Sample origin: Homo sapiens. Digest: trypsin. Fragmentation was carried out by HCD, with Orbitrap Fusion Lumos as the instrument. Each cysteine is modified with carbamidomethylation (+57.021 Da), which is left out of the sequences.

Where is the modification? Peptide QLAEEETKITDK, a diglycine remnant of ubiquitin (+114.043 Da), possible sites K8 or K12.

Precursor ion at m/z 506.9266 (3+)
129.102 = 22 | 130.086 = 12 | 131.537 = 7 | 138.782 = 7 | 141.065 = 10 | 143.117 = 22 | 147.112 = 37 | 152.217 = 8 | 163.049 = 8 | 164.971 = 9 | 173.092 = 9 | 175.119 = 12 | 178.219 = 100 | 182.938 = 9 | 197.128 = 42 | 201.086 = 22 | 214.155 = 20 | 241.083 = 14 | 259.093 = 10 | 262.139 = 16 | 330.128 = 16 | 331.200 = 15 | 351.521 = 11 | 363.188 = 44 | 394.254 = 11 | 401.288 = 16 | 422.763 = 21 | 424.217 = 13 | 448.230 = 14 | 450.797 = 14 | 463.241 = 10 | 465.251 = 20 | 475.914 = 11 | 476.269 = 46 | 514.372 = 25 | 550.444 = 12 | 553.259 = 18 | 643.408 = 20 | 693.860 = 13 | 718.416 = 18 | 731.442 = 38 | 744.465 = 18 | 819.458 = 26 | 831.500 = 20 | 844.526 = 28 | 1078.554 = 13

Ion evidence (y1 at 147.112, y3 at 363.188 and y4 at 476.269) fits K8, not K12. K8 is the site: QLAEEETK[GG]ITDK.

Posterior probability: 0.99
Ion assignments: 147.112 y1 | 262.139 y2 | 363.188 y3 | 476.269 y4 | 718.416 y5 | 819.458 y6 | 129.102 y1-18 | 130.086 y1-17 | 173.092 y3-18^2 | 424.217 b4-18 | 553.259 b5-18 | 214.155 a2 | 330.128 internal-AEE